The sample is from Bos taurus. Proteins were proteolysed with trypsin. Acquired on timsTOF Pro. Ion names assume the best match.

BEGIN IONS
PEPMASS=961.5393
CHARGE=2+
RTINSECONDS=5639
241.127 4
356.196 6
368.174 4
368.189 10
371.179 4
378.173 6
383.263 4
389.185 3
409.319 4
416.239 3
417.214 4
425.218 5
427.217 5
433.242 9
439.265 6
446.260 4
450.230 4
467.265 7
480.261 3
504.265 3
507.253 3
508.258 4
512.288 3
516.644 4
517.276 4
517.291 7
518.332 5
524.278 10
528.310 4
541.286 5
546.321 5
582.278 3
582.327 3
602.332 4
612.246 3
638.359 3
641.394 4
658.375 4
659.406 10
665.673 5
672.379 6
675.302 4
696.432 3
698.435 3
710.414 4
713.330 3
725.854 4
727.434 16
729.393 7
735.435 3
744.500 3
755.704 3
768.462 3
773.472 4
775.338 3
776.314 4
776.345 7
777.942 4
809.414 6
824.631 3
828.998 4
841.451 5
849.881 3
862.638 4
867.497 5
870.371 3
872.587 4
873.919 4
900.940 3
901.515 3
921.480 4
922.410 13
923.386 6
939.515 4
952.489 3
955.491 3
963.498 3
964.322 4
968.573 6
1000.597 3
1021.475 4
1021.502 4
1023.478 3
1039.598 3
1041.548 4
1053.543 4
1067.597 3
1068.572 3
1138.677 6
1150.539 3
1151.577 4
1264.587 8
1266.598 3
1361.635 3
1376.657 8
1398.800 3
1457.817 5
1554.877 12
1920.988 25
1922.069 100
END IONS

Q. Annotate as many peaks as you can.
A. 446.260 [y4], 517.291 [y5], 727.434 [y7], 968.573 [y9], 1138.677 [y11], 1398.800 [y13], 1554.877 [y15], 777.942 [y15++], 368.189 [b4], 467.265 [b5], 524.278 [b6], 1067.597 [b11], 710.414 [y7-NH3], 450.230 [b5-NH3], 507.253 [b6-NH3], 241.127 [a3], 439.265 [a5], 1922.069 [precursor]

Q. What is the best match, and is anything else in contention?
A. GPNVVGPYGLLQPIADAIK (0.99)

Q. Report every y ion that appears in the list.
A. y4, y5, y7, y9, y11, y13 and y15.

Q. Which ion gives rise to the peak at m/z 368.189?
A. m/z 368.189 is due to b4, that is, the first 4 residues (GPNV), charge 1+.